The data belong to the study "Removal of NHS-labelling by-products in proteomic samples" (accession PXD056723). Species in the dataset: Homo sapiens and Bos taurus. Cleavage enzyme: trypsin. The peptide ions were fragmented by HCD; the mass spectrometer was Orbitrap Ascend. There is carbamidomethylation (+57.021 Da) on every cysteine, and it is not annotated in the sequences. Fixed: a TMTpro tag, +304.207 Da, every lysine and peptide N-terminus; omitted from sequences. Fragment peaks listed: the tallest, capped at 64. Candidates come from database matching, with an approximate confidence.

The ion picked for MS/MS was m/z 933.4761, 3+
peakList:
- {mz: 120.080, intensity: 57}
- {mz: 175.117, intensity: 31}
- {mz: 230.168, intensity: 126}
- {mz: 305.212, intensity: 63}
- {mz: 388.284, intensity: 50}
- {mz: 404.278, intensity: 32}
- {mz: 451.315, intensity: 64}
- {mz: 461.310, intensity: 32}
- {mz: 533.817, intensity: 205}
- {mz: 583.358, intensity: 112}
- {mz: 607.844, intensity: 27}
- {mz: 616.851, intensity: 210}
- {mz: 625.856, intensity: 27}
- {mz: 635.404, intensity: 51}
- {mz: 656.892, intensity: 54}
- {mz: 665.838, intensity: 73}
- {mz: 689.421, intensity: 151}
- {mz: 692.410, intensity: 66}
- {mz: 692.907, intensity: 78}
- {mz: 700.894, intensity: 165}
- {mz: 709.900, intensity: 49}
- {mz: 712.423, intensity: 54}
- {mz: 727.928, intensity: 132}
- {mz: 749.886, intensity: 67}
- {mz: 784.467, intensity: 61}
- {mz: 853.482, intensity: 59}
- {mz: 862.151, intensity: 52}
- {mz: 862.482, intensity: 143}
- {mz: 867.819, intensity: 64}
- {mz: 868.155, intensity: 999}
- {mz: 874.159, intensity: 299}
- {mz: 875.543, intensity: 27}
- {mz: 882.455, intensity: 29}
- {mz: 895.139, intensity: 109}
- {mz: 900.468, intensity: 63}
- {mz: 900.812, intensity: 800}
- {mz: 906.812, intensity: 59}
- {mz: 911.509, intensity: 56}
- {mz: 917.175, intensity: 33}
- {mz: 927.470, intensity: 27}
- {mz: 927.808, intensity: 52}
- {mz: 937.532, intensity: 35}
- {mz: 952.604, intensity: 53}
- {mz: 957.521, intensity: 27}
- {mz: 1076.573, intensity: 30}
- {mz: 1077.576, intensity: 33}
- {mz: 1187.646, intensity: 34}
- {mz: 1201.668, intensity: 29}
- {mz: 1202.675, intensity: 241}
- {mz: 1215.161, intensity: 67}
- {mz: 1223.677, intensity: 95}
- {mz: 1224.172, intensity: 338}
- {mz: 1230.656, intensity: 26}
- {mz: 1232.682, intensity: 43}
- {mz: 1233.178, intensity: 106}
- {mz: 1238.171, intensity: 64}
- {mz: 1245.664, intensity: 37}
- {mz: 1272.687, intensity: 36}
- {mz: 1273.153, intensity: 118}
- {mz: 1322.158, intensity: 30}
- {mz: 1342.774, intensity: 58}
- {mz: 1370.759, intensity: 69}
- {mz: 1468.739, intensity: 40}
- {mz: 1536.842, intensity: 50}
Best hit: RIDFTPVS(+79.97)PAPS(+79.97)PTRGFGK, high, 90%
Mods: phosphorylation on S8 and phosphorylation on S12
Elemental formula: C108[13C]14H196N28[15N]4O38P2
Monoisotopic mass: 2797.4215 Da
Matched intensity: 37%
Precursor neutral mass: 2797.406 Da
Residues whose order the peaks leave open: I2-D3, F4-T5, P6-S8, P9-A10, P11-S12, P13-R15, G16-G18
Fragment matches:
120.080  Imm-F
305.212  tag ion
451.315  y1
461.310  b1
533.817  y7^2
616.851  y9-H3PO4^2
665.838  y9^2
689.421  b3
700.894  y11-H3PO4^2
712.423  y4
749.886  y11^2
882.455  y14-H3PO4^2
900.812  precursor-H3PO4^3
927.470  precursor-H2O^3
927.808  precursor-H2O^3 isotope
937.532  b5
1202.675  b8-H3PO4
1370.759  b10-H3PO4
1468.739  b10